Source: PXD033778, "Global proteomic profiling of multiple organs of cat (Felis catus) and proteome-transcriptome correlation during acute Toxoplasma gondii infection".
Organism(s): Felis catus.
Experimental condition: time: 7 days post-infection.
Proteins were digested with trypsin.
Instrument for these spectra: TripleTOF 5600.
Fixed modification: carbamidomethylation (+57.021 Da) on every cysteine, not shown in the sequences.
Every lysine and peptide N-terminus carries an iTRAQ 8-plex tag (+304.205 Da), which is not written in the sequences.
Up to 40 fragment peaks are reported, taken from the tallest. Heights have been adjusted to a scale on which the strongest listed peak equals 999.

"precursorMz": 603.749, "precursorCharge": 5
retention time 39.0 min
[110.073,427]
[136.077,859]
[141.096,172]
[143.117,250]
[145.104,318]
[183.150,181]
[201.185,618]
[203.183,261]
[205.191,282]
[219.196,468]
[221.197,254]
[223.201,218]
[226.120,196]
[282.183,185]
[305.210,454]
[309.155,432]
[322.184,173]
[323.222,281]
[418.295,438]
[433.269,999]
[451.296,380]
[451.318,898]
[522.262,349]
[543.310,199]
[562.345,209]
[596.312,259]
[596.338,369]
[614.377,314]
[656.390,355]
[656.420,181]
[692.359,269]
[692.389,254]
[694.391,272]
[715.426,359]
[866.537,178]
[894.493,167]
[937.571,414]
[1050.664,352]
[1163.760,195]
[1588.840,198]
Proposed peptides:
1) QYINAIKDYELQLVTYK (prob. 90%)
Calculated monoisotopic mass: 3013.7256 Da | Intensity explained: 34% | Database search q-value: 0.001 | Taxon: Felis catus
Peak labels:
  451.318 y1
  614.377 y2
  715.426 y3
  433.269 b1
  596.338 b2
  894.493 b5
  692.389 b3-NH3
  136.077 immonium Y
  305.210 tag ion